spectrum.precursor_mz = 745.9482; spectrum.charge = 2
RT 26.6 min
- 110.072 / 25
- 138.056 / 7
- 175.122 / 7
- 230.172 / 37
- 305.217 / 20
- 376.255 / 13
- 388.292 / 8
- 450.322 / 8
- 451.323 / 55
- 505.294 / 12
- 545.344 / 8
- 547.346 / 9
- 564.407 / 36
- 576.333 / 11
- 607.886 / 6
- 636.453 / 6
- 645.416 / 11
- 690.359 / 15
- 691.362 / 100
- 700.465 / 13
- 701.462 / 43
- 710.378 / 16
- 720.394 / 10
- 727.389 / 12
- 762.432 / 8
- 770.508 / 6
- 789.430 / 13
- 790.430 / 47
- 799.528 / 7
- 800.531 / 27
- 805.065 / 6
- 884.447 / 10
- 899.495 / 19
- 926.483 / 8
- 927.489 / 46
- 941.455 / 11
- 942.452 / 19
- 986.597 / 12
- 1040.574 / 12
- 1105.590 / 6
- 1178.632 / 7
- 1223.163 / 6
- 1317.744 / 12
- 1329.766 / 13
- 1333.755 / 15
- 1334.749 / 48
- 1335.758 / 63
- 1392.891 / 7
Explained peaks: 110.072 is immonium H, 305.217 is intact tag, 376.255 is b1, 451.323 is y1, 505.294 is b2, 564.407 is y2, 576.333 is b3, 691.362 is b4, 701.462 is y3, 762.432 is a5, 790.430 is b5, 800.531 is y4, 899.495 is a6, 927.489 is b6, 986.597 is y6, 1040.574 is b7
Matches:
1. (tmtpro)-AEADVHLK(tmtpro) - 99%
Elemental formula: C54[13C]14H113N13[15N]4O19
Theoretical neutral mass: 1489.8750 Da
Precursor mass error: +4.6 ppm
Protein: Microtubule-associated protein 1B (Map1b, P14873)
Precursor neutral mass: 1489.882 Da

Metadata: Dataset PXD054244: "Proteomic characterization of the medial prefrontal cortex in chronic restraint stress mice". The sample was taken from Mus musculus. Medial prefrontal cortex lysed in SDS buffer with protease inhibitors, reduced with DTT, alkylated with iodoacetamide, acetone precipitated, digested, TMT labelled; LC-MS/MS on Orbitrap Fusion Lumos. Sample details: material: medial prefrontal cortex. The enzyme used for digestion was trypsin. Instrument: Orbitrap Fusion Lumos.